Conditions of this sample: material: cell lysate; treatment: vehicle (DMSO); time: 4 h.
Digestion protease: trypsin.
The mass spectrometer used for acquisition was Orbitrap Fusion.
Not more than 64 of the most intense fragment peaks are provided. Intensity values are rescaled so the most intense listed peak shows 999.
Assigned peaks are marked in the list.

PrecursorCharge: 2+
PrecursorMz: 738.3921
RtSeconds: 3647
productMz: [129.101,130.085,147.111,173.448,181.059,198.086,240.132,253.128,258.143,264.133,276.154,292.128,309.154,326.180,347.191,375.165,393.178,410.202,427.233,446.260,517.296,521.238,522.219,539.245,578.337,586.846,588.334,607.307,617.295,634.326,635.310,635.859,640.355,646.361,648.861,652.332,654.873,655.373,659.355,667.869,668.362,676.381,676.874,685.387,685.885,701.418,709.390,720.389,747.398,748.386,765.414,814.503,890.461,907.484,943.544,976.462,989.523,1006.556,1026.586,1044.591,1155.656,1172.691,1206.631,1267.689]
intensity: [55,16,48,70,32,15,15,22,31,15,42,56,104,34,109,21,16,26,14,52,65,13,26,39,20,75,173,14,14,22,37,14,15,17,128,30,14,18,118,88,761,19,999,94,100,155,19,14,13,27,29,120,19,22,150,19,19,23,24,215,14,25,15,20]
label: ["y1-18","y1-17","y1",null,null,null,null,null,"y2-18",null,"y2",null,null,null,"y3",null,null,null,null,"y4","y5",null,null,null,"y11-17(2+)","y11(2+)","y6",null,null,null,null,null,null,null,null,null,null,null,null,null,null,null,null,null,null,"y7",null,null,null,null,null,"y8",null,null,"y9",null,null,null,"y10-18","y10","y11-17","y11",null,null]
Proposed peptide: (ac)-M(ox)NKTELIAAVAEK
Certainty: very high, 99%
PTMs: acetylation on the N-terminus and oxidation on M1; Formula: C63H110N16O22S; Theoretical neutral mass: 1474.7701 Da; Error: -0.3 ppm; Intensity explained: 30%; Neutral mass: 1474.770 Da; Residues the ladder does not order: M1-N2